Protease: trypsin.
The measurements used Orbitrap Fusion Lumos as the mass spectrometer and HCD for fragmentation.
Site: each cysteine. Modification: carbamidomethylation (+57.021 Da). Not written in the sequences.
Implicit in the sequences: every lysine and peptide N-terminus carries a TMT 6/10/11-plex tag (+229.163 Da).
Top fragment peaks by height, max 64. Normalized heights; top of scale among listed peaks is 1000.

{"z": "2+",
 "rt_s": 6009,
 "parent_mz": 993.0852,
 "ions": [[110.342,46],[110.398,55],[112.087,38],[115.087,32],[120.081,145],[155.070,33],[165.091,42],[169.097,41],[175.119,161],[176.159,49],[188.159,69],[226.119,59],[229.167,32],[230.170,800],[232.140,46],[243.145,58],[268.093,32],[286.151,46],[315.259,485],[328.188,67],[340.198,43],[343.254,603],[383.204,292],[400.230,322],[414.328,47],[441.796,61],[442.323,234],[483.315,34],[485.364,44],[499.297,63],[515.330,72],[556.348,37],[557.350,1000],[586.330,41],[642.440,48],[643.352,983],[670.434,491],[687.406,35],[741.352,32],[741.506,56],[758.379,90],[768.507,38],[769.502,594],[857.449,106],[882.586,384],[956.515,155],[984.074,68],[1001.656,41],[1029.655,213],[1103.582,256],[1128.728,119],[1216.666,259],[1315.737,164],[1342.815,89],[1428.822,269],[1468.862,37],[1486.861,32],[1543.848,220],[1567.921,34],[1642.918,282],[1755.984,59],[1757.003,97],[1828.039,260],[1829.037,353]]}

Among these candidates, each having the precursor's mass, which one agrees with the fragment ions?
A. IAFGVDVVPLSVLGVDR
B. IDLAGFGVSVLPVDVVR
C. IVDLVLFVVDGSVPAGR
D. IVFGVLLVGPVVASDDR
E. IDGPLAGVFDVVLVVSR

Option C, IVDLVLFVVDGSVPAGR.

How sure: firm, 99%
Interpreted peaks: b3 at 557.350, y7 at 643.352, intact tag at 230.170, b1 at 343.254, b5 at 769.502, b4 at 670.434, a1 at 315.259, b6 at 882.586, y4 at 400.230, y4-NH3 at 383.204, y16 at 1642.918, y14 at 1428.822, y12 at 1216.666, y11 at 1103.582, b2 at 442.323, y15 at 1543.848, b7 at 1029.655, y13 at 1315.737, y1 at 175.119, y10 at 956.515, imm. F at 120.081, b8 at 1128.728, y9 at 857.449, y8 at 758.379, b10 at 1342.815, p-H2O++ at 984.074, int VDL at 328.188, y5 at 499.297, int PAG at 226.119, a5 at 741.506, a4 at 642.440, a2 at 414.328, y2 at 232.140, y3-NH3 at 286.151, y6 at 586.330, int PA at 169.097, a7 at 1001.656, imm. R-NH3 at 112.087, b12-H2O at 1468.862, b13-H2O at 1567.921, y8-NH3 at 741.352, b12 at 1486.861